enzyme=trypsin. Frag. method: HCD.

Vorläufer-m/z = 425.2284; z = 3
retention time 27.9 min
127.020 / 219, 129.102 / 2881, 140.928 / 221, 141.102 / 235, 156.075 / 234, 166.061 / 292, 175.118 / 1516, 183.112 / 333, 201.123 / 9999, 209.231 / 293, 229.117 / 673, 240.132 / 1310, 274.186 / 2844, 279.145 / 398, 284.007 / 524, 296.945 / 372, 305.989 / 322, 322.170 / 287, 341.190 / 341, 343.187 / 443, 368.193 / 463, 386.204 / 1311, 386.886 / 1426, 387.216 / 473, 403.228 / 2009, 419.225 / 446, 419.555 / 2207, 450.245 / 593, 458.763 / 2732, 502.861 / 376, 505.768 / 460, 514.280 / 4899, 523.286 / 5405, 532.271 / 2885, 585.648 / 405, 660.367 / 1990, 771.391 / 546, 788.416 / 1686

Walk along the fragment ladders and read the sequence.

Given a precursor m/z of 425.2284 and a charge of 3+, the neutral mass equals 1272.663 Da.

y ions read from the C-terminal end; the starting point is water plus a proton (19.018):
y1 175.118: +156.100 = R
y2 274.186: +99.068 = V
y3 403.228: +129.042 = E
y4 532.271: +129.043 = E
y5 660.367: +128.096 = K
y6 788.416: +128.049 = Q
Remaining mass between the last y ion and MH+: 485.25 = an unread stretch

What the steps support is <gap 485.25>QKEEVR; they leave the rest open.

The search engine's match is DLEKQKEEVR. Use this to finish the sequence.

- DLEK: calculated 485.249, observed 485.25
Total: 1272.667 Da calculated, 1272.663 Da from the precursor.

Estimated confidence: 99%
Annotated peaks: [(175.118, "y1"), (201.123, "a2"), (229.117, "b2"), (274.186, "y2"), (322.170, "y5-NH3^2+"), (386.204, "y3-NH3"), (386.886, "y9^3+"), (403.228, "y3"), (419.225, "prec-H2O^3+"), (419.555, "prec-NH3^3+"), (450.245, "y7-NH3^2+"), (458.763, "y7^2+"), (514.280, "y8-H2O^2+"), (523.286, "y8^2+"), (532.271, "y4"), (660.367, "y5"), (771.391, "y6-NH3"), (788.416, "y6")]